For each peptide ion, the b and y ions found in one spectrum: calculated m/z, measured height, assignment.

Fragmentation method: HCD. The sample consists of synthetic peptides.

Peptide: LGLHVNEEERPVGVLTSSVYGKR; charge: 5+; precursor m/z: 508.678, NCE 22
171.113;15% [b(2)]
175.119;3% [y(1)]
260.666;5% [b(5)++]
262.153;16% [y(4)++]
299.831;7% [y(8)+++]
311.687;6% [y(5)++]
317.687;7% [b(6)++]
337.526;25% [y(9)+++]
355.203;7% [y(6)++]
360.235;14% [y(3)]
382.208;10% [b(7)++]
393.204;2% [b(10)+++]
398.719;30% [y(7)++]
421.256;11% [b(4)]
446.730;7% [b(8)++]
449.243;100% [y(8)++]
458.577;3% [b(12)+++]
477.584;4% [b(13)+++]
505.785;71% [y(9)++]
506.963;4% [y(14)+++]
510.607;4% [b(14)+++]
520.324;3% [b(5)]
523.299;36% [y(4)]
548.302;10% [b(15)+++]
549.977;34% [y(15)+++]
555.319;4% [y(10)++]
581.984;8% [b(16)+++]
583.830;10% [y(11)++]
592.992;20% [y(16)+++]
622.367;8% [y(5)]
633.364;4% [y(12)++]
636.006;16% [y(17)+++]
674.020;13% [y(18)+++]
687.362;3% [b(12)++]
707.043;4% [y(19)+++]
709.399;7% [y(6)]
715.873;46% [b(13)++]
765.407;59% [b(14)++]
796.431;5% [y(7)]
821.949;14% [b(15)++]

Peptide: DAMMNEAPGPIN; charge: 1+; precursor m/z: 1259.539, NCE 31
318.112;6% [b(3)]
343.198;18% [y(3)]
400.219;9% [y(4)]
497.272;100% [y(5)]
568.309;14% [y(6)]
692.238;4% [b(6)]

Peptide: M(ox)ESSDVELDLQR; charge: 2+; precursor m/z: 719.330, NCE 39
175.119;50% [y(1)]
277.085;40% [b(2)]
303.178;13% [y(2)]
364.117;11% [b(3)]
416.262;100% [y(3)]
451.149;1% [b(4)]
531.289;27% [y(4)]
566.176;3% [b(5)]
644.373;44% [y(5)]
773.415;54% [y(6)]
872.484;58% [y(7)]
987.511;23% [y(8)]
1074.543;33% [y(9)]
1161.575;42% [y(10)]
1290.617;6% [y(11)]

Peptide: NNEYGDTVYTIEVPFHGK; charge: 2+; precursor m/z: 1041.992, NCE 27
204.134;9% [y(2)]
229.093;32% [b(2)]
341.193;11% [y(3)]
358.136;42% [b(3)]
521.199;8% [b(4)]
585.314;100% [y(5)]
684.383;20% [y(6)]
693.247;6% [b(6)]
794.295;6% [b(7)]
813.425;18% [y(7)]
893.364;10% [b(8)]
926.509;16% [y(8)]
927.949;5% [y(16)++]
1027.557;31% [y(9)]
1190.620;55% [y(10)]
1289.689;13% [y(11)]
1390.737;17% [y(12)]
1498.670;5% [b(13)]
1505.763;5% [y(13)]
1562.785;23% [y(14)]

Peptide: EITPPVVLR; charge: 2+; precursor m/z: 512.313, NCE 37
175.119;14% [y(1)]
243.134;13% [b(2)]
288.203;5% [y(2)]
292.200;29% [y(5)++]
340.726;53% [y(6)++]
344.182;1% [b(3)]
387.271;13% [y(3)]
486.340;13% [y(4)]
583.393;100% [y(5)]
637.356;1% [b(6)]
680.445;94% [y(6)]
781.493;44% [y(7)]

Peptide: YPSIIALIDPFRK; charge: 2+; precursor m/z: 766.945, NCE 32
147.113;3% [y(1)]
261.123;14% [b(2)]
303.214;2% [y(2)]
348.155;19% [b(3)]
461.239;12% [b(4)]
480.287;2% [y(8)++]
536.829;2% [y(9)++]
547.335;100% [y(4)]
574.324;8% [b(5)]
636.887;5% [y(11)++]
645.361;10% [b(6)]
662.362;16% [y(5)]
685.414;25% [y(12)++]
758.445;10% [b(7)]
775.446;25% [y(6)]
888.530;32% [y(7)]
959.567;65% [y(8)]
986.556;11% [b(9)]
1072.651;48% [y(9)]
1185.735;11% [y(10)]
1272.767;28% [y(11)]
1369.820;2% [y(12)]

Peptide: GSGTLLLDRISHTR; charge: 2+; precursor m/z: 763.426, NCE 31
145.061;3% [b(2)]
175.119;100% [y(1)]
276.167;17% [y(2)]
303.130;21% [b(4)]
413.226;16% [y(3)]
416.214;20% [b(5)]
499.281;5% [y(8)++]
500.258;25% [y(4)]
529.298;17% [b(6)]
555.823;5% [y(9)++]
612.365;9% [y(10)++]
613.342;31% [y(5)]
625.846;8% [b(12)++]
642.382;7% [b(7)]
662.888;7% [y(11)++]
676.370;18% [b(13)++]
691.399;13% [y(12)++]
734.915;7% [y(13)++]
757.409;31% [b(8)]
769.443;62% [y(6)]
884.470;4% [y(7)]
913.510;12% [b(9)]
997.554;4% [y(8)]
1026.594;11% [b(10)]
1113.626;12% [b(11)]
1250.685;12% [b(12)]
1351.733;19% [b(13)]

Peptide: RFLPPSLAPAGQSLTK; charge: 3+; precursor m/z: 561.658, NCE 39
147.113;18% [y(1)]
248.160;19% [y(2)]
257.660;13% [b(4)++]
304.177;6% [b(2)]
306.187;4% [b(5)++]
349.703;3% [b(6)++]
361.245;7% [y(3)]
401.227;45% [y(8)++]
417.261;78% [b(3)]
441.763;1% [b(8)++]
448.277;19% [y(4)]
514.314;5% [b(4)]
576.335;5% [y(5)]
633.357;44% [y(6)]
698.398;100% [b(6)]
704.394;54% [y(7)]
801.446;84% [y(8)]
811.482;44% [b(7)]
872.484;9% [y(9)]
882.520;24% [b(8)]
1072.600;1% [y(11)]

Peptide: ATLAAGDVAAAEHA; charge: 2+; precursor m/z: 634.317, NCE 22
286.176;19% [b(3)]
357.213;43% [b(4)]
427.194;12% [y(4)]
428.250;22% [b(5)]
498.231;20% [y(5)]
548.275;33% [y(12)++]
569.268;27% [y(6)]
589.794;31% [b(13)++]
598.799;11% [y(13)++]
699.367;9% [b(8)]
783.363;19% [y(8)]
840.385;100% [y(9)]
911.422;77% [y(10)]
982.459;50% [y(11)]
1095.543;11% [y(12)]

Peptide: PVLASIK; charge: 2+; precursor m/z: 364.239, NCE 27
147.113;58% [y(1)]
197.128;61% [b(2)]
260.197;22% [y(2)]
347.229;17% [y(3)]
418.266;21% [y(4)]
468.282;11% [b(5)]
531.350;100% [y(5)]
630.419;47% [y(6)]

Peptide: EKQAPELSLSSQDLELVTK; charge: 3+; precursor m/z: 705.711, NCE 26
147.113;46% [y(1)]
248.160;44% [y(2)]
258.145;11% [b(2)]
347.229;13% [y(3)]
386.203;8% [b(3)]
442.230;14% [b(8)++]
457.241;12% [b(4)]
460.313;9% [y(4)]
473.266;12% [y(8)++]
498.772;11% [b(9)++]
542.288;19% [b(10)++]
560.298;14% [y(10)++]
589.356;12% [y(5)]
616.840;15% [y(11)++]
660.356;12% [y(12)++]
702.440;31% [y(6)]
817.467;77% [y(7)]
865.465;64% [y(16)++]
883.452;56% [b(8)]
945.525;48% [y(8)]
996.536;13% [b(9)]
1032.557;97% [y(9)]
1083.568;31% [b(10)]
1119.589;100% [y(10)]